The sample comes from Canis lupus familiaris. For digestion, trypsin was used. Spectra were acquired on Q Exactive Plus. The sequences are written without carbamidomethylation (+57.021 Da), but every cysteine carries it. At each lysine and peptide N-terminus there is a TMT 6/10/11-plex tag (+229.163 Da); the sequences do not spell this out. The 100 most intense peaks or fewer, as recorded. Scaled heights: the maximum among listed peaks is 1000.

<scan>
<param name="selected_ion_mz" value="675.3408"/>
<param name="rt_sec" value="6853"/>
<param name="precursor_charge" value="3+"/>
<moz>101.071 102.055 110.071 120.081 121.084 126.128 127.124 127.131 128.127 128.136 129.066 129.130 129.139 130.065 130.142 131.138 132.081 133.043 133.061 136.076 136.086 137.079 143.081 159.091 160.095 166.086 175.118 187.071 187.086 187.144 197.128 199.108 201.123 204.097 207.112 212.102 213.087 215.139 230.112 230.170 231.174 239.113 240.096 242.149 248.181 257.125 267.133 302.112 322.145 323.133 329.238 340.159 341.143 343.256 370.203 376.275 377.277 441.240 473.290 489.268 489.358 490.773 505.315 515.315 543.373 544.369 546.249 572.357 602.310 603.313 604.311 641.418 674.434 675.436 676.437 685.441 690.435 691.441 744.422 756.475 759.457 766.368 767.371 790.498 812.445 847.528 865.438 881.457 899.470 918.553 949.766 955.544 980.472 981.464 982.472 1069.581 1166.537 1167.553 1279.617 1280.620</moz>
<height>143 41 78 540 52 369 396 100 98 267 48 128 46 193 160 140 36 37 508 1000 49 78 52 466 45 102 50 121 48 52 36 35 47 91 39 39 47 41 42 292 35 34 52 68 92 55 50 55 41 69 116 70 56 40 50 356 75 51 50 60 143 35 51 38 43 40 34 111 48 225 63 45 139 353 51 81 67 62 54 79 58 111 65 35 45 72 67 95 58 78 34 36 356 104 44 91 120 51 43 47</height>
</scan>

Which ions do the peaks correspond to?
| m/z | ion |
|---|---|
| 101.071 | imm(Q) |
| 126.128 | reporter ion |
| 127.124 | reporter ion |
| 127.131 | reporter ion |
| 128.127 | reporter ion |
| 128.136 | reporter ion |
| 129.130 | reporter ion |
| 129.139 | reporter ion |
| 130.142 | reporter ion |
| 131.138 | reporter ion |
| 133.043 | imm(C(cam)) |
| 133.061 | y1 |
| 136.076 | imm(Y) |
| 137.079 | imm(Y) isotope |
| 159.091 | imm(W) |
| 160.095 | imm(W) isotope |
| 187.071 | y2-NH3 |
| 204.097 | y2 |
| 230.170 | cleaved tag |
| 231.174 | cleaved tag isotope |
| 257.125 | y3-H2O |
| 329.238 | b1 |
| 489.268 | b2 |
| 603.313 | b3 |
| 604.311 | b3 isotope |
| 766.368 | b4 |
| 767.371 | b4 isotope |
| 865.438 | b5 |
| 980.472 | b6 |
| 1166.537 | b7 |
| 1279.617 | b8 |
| 1280.620 | b8 isotope |

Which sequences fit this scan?
1. VCNYVN(deam)WIQQTIAAN 99%

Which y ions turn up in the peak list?
y1 and y2.

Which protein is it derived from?
Trypsin (P00761, Sus scrofa), residues 217 to 231.